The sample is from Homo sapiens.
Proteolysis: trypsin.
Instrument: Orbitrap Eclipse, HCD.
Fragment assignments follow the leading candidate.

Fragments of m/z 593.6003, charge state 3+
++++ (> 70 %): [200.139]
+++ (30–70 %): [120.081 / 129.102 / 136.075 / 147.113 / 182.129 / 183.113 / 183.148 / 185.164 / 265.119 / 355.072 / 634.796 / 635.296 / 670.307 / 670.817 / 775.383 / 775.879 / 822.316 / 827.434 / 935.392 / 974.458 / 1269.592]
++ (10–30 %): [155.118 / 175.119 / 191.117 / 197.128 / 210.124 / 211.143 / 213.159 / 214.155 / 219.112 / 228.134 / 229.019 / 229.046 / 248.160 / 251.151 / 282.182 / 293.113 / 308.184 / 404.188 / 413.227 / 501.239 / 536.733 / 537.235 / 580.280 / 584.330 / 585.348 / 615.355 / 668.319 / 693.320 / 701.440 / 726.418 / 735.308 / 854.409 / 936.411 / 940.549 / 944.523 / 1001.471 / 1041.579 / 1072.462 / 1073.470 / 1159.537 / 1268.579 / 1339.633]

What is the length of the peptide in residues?
Its length is 15 residues.

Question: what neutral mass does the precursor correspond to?
Computed: 1777.779 Da. Method: (m/z − 1.00728) × 3.

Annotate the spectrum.
175.119,y1
668.319,y6
854.409,y7
1001.471,y8
501.239,y8^2+
1159.537,y10
580.280,y10^2+
693.320,y12^2+
293.113,b2
265.119,a2
120.081,F immonium
136.075,Y immonium

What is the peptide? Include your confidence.
YETPEGTFWANNHGR, probability 0.99

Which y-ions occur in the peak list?
y1, y6, y7, y8, y10 and y12.

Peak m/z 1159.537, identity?
The ion at m/z 1159.537 is y10, corresponding to the last 10 residues (GTFWANNHGR), charge 1+.

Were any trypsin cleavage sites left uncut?
Missed cleavages: none.